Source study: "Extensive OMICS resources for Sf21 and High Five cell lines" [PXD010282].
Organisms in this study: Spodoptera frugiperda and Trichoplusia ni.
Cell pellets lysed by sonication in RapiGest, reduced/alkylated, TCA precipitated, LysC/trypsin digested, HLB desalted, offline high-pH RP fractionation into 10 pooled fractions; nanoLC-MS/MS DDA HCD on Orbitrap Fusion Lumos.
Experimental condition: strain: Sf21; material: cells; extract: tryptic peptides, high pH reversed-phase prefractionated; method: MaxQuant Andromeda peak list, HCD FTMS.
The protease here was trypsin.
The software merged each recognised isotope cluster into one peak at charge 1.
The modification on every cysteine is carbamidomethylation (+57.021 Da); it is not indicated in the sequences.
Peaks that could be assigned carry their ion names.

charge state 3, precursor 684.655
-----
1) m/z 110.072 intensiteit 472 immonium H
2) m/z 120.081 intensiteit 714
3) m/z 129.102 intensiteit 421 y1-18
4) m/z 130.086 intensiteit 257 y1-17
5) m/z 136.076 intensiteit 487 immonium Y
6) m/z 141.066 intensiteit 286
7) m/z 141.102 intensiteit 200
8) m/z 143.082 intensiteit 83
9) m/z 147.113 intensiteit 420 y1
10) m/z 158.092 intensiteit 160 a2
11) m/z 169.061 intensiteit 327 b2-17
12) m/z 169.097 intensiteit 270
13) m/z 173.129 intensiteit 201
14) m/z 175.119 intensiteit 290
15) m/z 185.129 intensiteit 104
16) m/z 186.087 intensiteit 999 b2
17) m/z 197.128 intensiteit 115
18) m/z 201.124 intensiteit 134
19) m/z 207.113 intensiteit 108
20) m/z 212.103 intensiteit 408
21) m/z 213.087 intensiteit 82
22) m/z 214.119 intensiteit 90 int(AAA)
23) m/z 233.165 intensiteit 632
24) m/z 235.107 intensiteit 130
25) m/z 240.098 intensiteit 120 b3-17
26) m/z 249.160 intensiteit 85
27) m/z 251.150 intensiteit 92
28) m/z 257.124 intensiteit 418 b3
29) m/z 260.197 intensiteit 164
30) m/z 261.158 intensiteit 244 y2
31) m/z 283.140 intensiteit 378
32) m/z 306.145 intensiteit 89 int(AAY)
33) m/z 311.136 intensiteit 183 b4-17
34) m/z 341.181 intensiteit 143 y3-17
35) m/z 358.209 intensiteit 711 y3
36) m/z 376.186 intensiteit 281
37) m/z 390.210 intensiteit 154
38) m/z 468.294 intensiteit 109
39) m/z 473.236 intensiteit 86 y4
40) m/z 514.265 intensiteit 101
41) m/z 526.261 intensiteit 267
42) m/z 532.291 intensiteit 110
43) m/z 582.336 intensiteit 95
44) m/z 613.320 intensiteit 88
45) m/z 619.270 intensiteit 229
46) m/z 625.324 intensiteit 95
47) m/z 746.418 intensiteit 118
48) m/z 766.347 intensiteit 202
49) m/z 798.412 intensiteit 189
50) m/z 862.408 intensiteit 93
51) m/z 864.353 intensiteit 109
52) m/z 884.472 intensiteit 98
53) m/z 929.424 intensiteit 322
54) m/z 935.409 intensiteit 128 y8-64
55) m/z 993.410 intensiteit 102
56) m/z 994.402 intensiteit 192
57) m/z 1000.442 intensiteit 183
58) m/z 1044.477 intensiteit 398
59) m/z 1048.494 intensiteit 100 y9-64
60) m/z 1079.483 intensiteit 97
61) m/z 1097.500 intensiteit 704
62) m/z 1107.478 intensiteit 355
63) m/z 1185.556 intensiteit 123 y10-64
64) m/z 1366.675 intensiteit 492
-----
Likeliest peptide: ANAAAYLQHLTYM(ox)DDPNK
Posterior probability: 90%
Chemical formula: C89H134N24O30S
Monoisotopic mass: 2050.9418 Da
Bonds covered: 6 of 17
Measured neutral mass: 2050.943 Da
Order not fixed by the main ion series: A1-N2, A4-D14